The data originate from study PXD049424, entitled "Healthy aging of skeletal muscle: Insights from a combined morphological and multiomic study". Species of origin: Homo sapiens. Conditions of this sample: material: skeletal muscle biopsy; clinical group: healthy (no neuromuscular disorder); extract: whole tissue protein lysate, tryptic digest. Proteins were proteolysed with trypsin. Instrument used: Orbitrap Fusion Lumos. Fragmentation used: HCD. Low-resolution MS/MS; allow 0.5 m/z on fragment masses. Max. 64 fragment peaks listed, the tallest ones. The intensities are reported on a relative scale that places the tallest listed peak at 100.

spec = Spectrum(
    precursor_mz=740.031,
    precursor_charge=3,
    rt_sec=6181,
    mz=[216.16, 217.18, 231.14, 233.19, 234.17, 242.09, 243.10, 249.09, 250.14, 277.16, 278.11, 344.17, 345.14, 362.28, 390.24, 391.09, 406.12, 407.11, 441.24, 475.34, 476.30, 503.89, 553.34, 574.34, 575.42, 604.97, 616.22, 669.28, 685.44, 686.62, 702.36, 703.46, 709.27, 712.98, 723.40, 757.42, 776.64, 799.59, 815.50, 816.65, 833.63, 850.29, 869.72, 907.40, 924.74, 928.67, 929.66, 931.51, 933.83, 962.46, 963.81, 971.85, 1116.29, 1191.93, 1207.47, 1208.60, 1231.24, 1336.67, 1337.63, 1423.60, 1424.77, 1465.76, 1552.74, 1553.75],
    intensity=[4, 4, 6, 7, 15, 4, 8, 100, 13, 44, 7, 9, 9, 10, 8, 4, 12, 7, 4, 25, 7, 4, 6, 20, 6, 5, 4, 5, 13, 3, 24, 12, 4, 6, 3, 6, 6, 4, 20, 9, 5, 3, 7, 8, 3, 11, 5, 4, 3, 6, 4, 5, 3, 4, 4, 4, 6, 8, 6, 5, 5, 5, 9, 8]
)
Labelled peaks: 234.17 (y2 +SK); 362.28 (y3 +Q); 475.34 (y4 +L); 574.34 (y5 +V); 815.50 (y7 +IQ); 928.67 (y8 +I); 1336.67 (y9 +C(gsh)); 1465.76 (y10 +E); 1552.74 (y11 +S); 833.63 (y12 2+ +I); 907.40 (y13 2+ +F); 277.16 (b2 +YL); 406.12 (b3 +E); 553.34 (b4 +F); 216.16 (y2-H2O); 344.17 (y3-H2O); 685.44 (y6-NH3); 962.46 (y14-H2O 2+); 249.09 (a2); 702.36 (y6 or b9 2+); 476.30 (y4 13C); 575.42 (y5 13C); 686.62 (y6-NH3 13C); 816.65 (y7 13C); 929.66 (y8 13C); 1337.63 (y9 13C); 1553.75 (y11 13C)
Proposed peptides:
1. YLEFISEC(gsh)IIQVLQSK, probability 0.90
Intensity explained: 67%; Bond coverage: 12 of 15; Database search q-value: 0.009